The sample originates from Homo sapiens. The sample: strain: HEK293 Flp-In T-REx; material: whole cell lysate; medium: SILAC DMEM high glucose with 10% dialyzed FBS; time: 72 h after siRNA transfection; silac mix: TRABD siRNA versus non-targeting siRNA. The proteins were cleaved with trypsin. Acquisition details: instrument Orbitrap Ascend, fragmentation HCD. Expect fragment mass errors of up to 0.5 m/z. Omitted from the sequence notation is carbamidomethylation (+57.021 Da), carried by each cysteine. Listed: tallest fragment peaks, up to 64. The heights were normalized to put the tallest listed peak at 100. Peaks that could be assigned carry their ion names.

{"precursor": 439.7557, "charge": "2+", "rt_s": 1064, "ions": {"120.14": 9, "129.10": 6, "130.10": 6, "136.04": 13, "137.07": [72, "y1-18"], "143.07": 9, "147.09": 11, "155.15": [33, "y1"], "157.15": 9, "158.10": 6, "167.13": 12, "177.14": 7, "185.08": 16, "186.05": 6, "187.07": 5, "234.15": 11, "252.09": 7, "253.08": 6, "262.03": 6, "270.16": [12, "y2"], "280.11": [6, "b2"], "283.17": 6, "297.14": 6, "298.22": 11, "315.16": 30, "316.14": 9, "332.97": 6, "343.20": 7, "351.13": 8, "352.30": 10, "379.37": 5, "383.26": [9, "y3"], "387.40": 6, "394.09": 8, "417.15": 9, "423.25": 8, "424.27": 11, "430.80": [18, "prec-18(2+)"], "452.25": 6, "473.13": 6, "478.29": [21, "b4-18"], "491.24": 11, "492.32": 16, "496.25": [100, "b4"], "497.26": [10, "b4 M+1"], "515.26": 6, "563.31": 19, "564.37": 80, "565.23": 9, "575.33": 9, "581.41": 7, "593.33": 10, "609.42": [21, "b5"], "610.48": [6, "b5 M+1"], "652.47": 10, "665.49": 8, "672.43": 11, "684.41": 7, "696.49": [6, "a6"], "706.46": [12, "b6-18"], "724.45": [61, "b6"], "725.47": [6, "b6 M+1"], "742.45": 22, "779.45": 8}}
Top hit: R[Label:13C(6)15N(4)]LTDLDK[Label:13C(6)15N(2)]
Confidence: secure, 98%
Molecular formula: C24[13C]12H65N5[15N]6O13 | Calculated monoisotopic mass: 877.4988 Da | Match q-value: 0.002 | Protein match: Protein SON (SON, P18583) | Position in protein: 2049-2055 | Order taken from the database: R1-L2, T3-D4